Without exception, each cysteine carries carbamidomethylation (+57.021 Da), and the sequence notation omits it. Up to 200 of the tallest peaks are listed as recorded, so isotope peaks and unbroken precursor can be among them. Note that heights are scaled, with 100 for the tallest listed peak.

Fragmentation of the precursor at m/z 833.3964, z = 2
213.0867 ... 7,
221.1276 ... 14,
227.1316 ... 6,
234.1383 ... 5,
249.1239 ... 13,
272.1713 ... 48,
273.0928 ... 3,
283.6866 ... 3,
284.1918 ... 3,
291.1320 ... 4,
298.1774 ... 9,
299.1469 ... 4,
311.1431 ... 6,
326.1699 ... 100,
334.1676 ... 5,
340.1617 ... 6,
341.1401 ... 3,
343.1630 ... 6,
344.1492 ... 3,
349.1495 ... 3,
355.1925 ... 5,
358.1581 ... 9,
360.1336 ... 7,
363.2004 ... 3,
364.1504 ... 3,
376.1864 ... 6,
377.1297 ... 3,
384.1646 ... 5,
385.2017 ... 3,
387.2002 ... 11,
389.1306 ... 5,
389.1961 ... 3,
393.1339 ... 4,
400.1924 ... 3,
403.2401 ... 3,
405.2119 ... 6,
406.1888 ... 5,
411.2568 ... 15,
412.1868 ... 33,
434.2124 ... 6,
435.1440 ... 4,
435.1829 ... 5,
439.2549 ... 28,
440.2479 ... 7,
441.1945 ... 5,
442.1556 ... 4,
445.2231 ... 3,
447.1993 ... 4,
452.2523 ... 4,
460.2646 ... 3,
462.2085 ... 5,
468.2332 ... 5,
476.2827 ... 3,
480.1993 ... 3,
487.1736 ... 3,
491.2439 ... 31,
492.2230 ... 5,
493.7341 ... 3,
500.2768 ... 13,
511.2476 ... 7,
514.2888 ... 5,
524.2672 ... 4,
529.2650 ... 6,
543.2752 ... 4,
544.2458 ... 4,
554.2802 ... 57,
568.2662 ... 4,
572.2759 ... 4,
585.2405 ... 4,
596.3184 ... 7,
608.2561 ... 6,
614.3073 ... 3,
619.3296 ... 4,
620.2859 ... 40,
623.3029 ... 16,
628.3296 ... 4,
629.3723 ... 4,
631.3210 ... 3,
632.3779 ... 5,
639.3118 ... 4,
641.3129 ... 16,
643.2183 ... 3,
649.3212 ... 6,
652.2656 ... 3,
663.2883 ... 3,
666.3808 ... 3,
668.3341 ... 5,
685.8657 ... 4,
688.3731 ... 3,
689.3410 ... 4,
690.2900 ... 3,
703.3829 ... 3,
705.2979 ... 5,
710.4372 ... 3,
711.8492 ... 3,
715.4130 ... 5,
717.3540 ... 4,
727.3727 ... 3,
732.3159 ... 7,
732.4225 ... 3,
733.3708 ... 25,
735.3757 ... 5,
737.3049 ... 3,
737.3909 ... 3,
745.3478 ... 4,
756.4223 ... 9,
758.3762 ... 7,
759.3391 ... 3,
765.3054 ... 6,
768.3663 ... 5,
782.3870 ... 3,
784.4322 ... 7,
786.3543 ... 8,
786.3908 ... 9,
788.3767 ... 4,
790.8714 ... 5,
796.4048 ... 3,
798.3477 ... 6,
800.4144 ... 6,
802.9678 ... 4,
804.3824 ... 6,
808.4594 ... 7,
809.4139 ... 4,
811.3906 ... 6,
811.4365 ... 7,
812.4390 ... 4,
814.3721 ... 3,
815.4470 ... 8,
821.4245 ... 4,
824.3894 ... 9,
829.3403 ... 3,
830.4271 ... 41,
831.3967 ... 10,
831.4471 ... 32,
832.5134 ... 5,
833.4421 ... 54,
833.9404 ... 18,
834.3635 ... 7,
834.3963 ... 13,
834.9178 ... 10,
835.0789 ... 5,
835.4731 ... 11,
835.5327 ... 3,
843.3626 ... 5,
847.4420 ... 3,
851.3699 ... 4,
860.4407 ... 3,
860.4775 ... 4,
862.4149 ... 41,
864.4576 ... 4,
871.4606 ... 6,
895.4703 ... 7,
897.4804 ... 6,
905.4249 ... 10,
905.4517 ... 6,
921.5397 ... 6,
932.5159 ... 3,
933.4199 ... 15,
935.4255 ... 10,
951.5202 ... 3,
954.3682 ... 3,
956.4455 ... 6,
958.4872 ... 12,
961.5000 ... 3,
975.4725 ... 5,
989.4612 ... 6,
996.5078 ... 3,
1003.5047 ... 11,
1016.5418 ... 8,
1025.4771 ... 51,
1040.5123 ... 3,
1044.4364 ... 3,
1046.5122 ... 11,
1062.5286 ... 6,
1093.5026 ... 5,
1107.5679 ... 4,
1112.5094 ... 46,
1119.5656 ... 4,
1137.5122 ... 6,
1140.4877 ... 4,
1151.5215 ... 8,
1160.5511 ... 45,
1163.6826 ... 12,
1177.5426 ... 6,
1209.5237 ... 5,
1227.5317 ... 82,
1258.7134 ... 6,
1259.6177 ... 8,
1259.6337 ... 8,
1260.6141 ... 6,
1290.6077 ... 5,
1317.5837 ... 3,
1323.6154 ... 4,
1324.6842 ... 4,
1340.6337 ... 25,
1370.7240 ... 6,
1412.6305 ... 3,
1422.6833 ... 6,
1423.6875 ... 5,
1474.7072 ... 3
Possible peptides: {"(+26.02)-LGELDSYEIEGGETK": "90%"}
Intensity explained: 36%; Bond coverage: 8 of 14; Residues whose order the peaks leave open: L1-E3, G11-K15
Fragment matches: y5 (491.2439) | y6 (620.2859) | y7 (733.3708) | y8 (862.4149) | y9 (1025.4771) | y10 (1112.5094) | y11 (1227.5317) | y12 (1340.6337) | b3 (326.1699) | b4 (439.2549) | b5 (554.2802) | b6 (641.3129) | b7 (804.3824) | b8 (933.4199) | b9 (1046.5122) | y11-H2O (1209.5237) | b6-H2O (623.3029) | a3 (298.1774) | a4 (411.2568) | a8 (905.4249) | precursor-H2O++ (824.3894) | internal ELD (358.1581)

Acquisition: The origin of the sample is Arabidopsis thaliana. Sample details: extract: IgG bead affinity purification, in-gel tryptic digest. Proteins were proteolysed with trypsin. Instrument = maXis.